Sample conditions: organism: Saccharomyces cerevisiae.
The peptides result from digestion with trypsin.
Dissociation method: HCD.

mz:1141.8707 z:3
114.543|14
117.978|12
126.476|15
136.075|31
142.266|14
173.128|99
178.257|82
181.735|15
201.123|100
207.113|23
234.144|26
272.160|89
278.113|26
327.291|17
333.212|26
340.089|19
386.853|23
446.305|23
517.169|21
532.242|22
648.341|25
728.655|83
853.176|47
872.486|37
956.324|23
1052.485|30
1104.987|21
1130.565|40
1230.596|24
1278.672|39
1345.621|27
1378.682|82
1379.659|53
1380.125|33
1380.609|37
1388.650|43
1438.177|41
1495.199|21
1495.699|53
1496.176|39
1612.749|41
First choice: SLAYNVSNDYSHHDIESITFEETSHTIVSK
Match probability: 90%
PTMs: none
Error: +0.0 ppm
Matched intensity: 58%
Backbone bonds with an ion: 12 of 29
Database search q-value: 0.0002
Measured neutral mass: 3422.590 Da
Marked peaks:
  234.144 y_2
  333.212 y_3
  446.305 y_4
  872.486 y_8
  1130.565 y_10
  1378.682 y_12
  1230.596 y_21++
  1388.650 y_24++
  1438.177 y_25++
  1495.199 y_26++
  201.123 b_2
  272.160 b_3
  648.341 b_6
  1379.659 y_24-H2O++
  1380.125 y_24-NH3++
  532.242 b_5-NH3
  173.128 a_2
  278.113 int(YN)
  136.075 Imm-Y
  1495.699 y_26++ isotope